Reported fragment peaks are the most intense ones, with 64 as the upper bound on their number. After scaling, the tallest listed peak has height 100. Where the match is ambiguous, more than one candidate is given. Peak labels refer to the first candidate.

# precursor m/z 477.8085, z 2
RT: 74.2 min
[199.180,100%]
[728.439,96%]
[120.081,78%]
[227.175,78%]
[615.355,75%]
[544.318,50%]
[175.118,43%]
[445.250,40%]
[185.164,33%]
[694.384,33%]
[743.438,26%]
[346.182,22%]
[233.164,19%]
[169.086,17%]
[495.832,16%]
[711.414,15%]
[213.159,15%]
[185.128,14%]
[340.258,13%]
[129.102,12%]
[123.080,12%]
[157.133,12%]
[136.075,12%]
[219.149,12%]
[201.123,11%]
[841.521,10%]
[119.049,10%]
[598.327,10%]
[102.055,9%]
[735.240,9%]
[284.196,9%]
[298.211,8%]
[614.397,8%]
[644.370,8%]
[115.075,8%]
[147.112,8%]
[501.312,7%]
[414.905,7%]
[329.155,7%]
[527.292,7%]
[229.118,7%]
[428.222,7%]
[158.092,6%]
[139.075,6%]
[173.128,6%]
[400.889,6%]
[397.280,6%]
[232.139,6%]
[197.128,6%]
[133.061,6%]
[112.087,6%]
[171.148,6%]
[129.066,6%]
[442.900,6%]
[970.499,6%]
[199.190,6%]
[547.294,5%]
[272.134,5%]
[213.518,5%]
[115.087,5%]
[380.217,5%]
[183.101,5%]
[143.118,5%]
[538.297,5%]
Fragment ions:
133.06 → y1 +N
346.18 → y3 +GR
445.25 → y4 +V
544.32 → y5 +V
615.36 → y6 +A
728.44 → y7 +L
841.52 → y8 +L
227.18 → b2 +LL
340.26 → b3 +L
272.13 → y2-NH3
329.16 → y3-NH3
428.22 → y4-NH3
527.29 → y5-NH3
598.33 → y6-NH3
711.41 → y7-NH3
199.18 → a2
157.13 → int LA-CO
185.13 → int LA
284.20 → int LAV
298.21 → int LLA
397.28 → int LLAV
112.09 → imm R-NH3
Peptide call: LLLAVVGRN
Estimated probability: 99%
Molecular formula: C43H79N13O11 | Monoisotopic mass: 953.6022 Da | Precursor error: +0.3 ppm | Matched intensity: 53% | Backbone bonds with an ion: 7 of 8 | Source protein: Annexin (ANXA7, A0A2B4SSD9) | Organism: Stylophora pistillata | Neutral mass: 953.602 Da

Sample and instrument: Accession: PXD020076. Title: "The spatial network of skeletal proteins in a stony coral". The specimen is from Stylophora pistillata. Sample conditions: material: skeleton (cleaned skeletal powder); treatment: BS3 cross-linking; extract: EDTA-insoluble skeletal organic matrix. The peptides result from digestion with trypsin. Instrument used: Q Exactive HF.